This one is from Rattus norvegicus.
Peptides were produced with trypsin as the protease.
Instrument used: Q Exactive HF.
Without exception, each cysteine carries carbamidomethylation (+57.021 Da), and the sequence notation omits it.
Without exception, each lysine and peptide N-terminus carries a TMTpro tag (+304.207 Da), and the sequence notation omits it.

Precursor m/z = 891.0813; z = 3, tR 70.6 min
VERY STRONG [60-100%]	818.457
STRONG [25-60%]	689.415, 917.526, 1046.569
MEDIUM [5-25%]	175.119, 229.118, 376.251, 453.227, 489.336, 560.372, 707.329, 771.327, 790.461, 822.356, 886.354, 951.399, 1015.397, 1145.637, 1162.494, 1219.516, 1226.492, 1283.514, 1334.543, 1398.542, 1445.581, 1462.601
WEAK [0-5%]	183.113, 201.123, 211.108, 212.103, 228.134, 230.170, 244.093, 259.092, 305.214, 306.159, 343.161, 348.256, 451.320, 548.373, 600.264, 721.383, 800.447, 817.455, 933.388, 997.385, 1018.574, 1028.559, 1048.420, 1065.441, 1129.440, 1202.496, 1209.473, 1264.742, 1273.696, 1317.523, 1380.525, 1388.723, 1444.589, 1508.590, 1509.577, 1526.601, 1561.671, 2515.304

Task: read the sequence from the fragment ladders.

Charge 3+ and m/z 891.0813 put the neutral mass of the precursor at 2670.222 Da.

y series, read from the C-terminus, starting from water plus a proton (19.018):
y1 175.119: +156.101 = R
y2 306.159: +131.040 = M
y3 453.227: +147.068 = F
y4 600.264: +147.037 = M(+15.99)
y6 771.327: +171.063 = maybe G + N; order not shown
y7 886.354: +115.027 = D
y8 1015.397: +129.043 = E
y9 1129.440: +114.043 = N
y10 1226.492: +97.052 = P
y11 1283.514: +57.022 = G
y12 1398.542: +115.028 = D
y13 1526.601: +128.059 = Q
Mass difference, last y ion to MH+: 1144.63 = a stretch of undetermined residues

b ions: N-terminus first, starting mass one proton (1.007):
b1 376.251: +375.244 = A with the terminal +304.21
b2 489.336: +113.085 = L/I
b3 560.372: +71.036 = A
b4 689.415: +129.043 = E
b5 818.457: +129.042 = E
b6 917.526: +99.069 = V
b7 1046.569: +129.043 = E
b8 1145.637: +99.068 = V
b9 1273.696: +128.059 = Q
b10 1388.723: +115.027 = D

These steps get as far as ALAEEVEVQDGPNED<171.063>M[+15.9949]FMR, leaving the gaps open. Leu and Ile weigh the same, so both are written L.

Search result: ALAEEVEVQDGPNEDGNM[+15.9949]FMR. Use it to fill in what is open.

171.063 Da is GN, whose residues add up to 171.064.
Peptide mass: 2670.223 Da (calculated).

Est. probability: 99%
Marked peaks: y1 (175.119), internal EV-CO (201.123), internal EV-H2O (211.108), internal PN (212.103), internal VQ (228.134), internal EV (229.118), internal QD (244.093), internal EE (259.092), intact tag (305.214), y2 (306.159), internal VQD (343.161), a1 (348.256), b1 (376.251), y3 (453.227), b2 (489.336), b3 (560.372), y4 (600.264), b4 (689.415), y6-CH4SO (707.329), y6 (771.327), a5 (790.461), b5-H2O (800.447), b5 (818.457), y7-CH4SO (822.356), y7 (886.354), b6 (917.526), y8-CH4SO (951.399), y8-H2O (997.385), y8 (1015.397), a7 (1018.574), b7-H2O (1028.559), b7 (1046.569), y9-CH4SO (1065.441), y9 (1129.440), b8 (1145.637), y10-CH4SO (1162.494), y10-NH3 (1209.473), y11-CH4SO (1219.516), y10 (1226.492), b9 (1273.696), y11 (1283.514), y12-CH4SO (1334.543), y12-H2O (1380.525), b10 (1388.723), y12 (1398.542), y13-CH4SO (1462.601), y13-H2O (1508.590), y13-NH3 (1509.577), y13 (1526.601), y14-CH4SO (1561.671)